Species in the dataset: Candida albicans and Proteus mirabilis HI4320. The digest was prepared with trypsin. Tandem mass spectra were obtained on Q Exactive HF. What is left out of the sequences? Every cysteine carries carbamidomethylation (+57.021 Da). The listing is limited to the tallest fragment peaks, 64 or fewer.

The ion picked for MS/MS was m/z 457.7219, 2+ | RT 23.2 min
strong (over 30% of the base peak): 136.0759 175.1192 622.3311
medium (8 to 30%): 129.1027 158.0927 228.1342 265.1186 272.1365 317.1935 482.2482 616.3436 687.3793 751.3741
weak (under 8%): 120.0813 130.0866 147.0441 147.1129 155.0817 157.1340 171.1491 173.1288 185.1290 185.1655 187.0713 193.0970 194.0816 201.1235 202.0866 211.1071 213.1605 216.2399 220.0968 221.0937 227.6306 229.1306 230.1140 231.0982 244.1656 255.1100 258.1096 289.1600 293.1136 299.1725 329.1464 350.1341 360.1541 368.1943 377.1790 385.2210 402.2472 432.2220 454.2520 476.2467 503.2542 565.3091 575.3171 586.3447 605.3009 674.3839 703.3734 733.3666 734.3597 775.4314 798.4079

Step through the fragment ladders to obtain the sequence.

Given a precursor m/z of 457.7219 and a charge of 2+, the neutral mass equals 913.429 Da.

The y ladder begins at 19.018 (water plus a proton) and is read from the C-terminus:
y1 175.1192: +156.1014 = R
y2 289.1600: +114.0408 = N
y3 402.2472: +113.0872 = L/I
y4 565.3091: +163.0619 = Y
y5 622.3311: +57.0220 = G
y6 751.3741: +129.0430 = E
Subtract the last y ion from the whole peptide (MH+): 163.06 = Y

b ions in order from the N-terminus, measured from a proton (1.007):
b2 293.1136: +292.1063 = a gap (could be E + Y, in either order)
b3 350.1341: +57.0205 = G

Assigned peptide YEGYINR, theoretical mass 913.429 Da. The masses do not tell L from I, so that choice is not read from the ladders.

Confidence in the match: 0.99
Peak identities: immonium Y = 136.0759, y5+ = 622.3311, y1+ = 175.1192, a2+ = 265.1186, y6+ = 751.3741, y2-NH3+ = 272.1365, y1-NH3+ = 158.0927, y3+ = 402.2472, internal-GY-CO = 193.0970, y2+ = 289.1600, y6-H2O+ = 733.3666, y4+ = 565.3091, b2+ = 293.1136, y3-NH3+ = 385.2210, internal-GY = 221.0937, b3+ = 350.1341, internal-EG = 187.0713, y5-NH3+ = 605.3009
Probable second peptide in the scan: VQALADAAR, 2+, precursor 457.76. Ions: b2+ = 228.1342, b3+ = 299.1725, y3+ = 317.1935, y4+ = 432.2220, y5+ = 503.2542, y6+ = 616.3436, y7+ = 687.3793